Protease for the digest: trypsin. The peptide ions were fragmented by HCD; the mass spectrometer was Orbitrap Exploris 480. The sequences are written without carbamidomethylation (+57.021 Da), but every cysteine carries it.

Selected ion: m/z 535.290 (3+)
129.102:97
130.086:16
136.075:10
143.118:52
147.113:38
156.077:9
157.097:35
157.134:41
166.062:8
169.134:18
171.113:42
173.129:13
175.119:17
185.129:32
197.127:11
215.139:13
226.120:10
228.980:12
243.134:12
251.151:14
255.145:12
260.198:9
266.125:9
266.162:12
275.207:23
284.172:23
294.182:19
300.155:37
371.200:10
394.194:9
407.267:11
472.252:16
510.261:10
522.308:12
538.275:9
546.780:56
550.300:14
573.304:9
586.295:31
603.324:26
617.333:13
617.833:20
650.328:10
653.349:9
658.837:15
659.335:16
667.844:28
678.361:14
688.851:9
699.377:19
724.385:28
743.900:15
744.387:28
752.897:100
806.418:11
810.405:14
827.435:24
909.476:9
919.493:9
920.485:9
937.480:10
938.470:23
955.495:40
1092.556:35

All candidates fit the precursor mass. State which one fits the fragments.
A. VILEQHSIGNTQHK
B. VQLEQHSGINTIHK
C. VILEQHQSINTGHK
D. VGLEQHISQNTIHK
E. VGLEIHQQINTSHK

(E)

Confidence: near certain, 99%
Fragment matches: 129.102 is a(2) | 130.086 is y(1)-NH3 | 143.118 is internal-GL-CO | 147.113 is y(1) | 157.097 is b(2) | 171.113 is internal-GL | 215.139 is internal-LE-CO | 243.134 is internal-LE | 251.151 is internal-IH | 266.125 is internal-HQ | 266.162 is y(2)-H2O | 284.172 is y(2) | 300.155 is internal-GLE | 371.200 is y(3) | 472.252 is y(4) | 546.780 is y(9)^2 | 586.295 is y(5) | 603.324 is y(10)^2 | 617.333 is b(11)^2 | 658.837 is y(11)-H2O^2 | 659.335 is y(11)-NH3^2 | 667.844 is y(11)^2 | 699.377 is y(6) | 724.385 is y(12)^2 | 744.387 is y(13)-NH3^2 | 752.897 is y(13)^2 | 810.405 is y(7)-NH3 | 827.435 is y(7) | 937.480 is y(8)-H2O | 938.470 is y(8)-NH3 | 955.495 is y(8) | 1092.556 is y(9)